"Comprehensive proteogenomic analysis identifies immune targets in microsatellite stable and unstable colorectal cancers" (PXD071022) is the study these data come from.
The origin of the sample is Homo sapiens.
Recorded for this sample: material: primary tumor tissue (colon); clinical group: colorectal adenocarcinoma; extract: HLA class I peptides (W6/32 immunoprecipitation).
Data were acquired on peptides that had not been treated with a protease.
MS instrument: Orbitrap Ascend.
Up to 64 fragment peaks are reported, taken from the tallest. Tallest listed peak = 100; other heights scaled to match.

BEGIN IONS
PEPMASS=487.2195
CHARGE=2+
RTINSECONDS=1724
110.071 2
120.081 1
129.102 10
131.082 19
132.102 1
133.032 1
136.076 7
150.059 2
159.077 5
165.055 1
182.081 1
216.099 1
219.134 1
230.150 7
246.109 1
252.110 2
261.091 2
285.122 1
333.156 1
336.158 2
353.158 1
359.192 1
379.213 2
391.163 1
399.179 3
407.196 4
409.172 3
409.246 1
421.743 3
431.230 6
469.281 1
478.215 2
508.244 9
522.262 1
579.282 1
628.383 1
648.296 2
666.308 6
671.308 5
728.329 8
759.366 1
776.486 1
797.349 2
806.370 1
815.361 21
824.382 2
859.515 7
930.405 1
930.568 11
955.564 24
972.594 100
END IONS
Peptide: SASGYTKEM
Probability correct: 99%
Modified residues: none
Elemental formula: C40H64N10O16S
Precursor error: +2.3 ppm
Matched intensity: 34%
Bonds covered: 6 of 8
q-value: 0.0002
Protein: Serine/threonine-protein kinase RIO2 (RIOK2, Q9BVS4)
Taxon: Homo sapiens
Order taken from the database: S1-A2, K7-E8
Annotated peaks: {"a2": 131.082, "Imm-Y": 136.076, "y1": 150.059, "b2": 159.077, "ASG internal": 216.099, "b3": 246.109, "y2-H2O": 261.091, "b4-H2O": 285.122, "y5^2+": 336.158, "TKE internal": 359.192, "y7-H2O^2+": 399.179, "y3": 407.196, "SGYT internal": 409.172, "p-H2O^2+": 478.215, "y4": 508.244, "y5": 671.308, "y6": 728.329, "y7-H2O": 797.349, "b8-H2O": 806.370, "y7": 815.361, "b8": 824.382}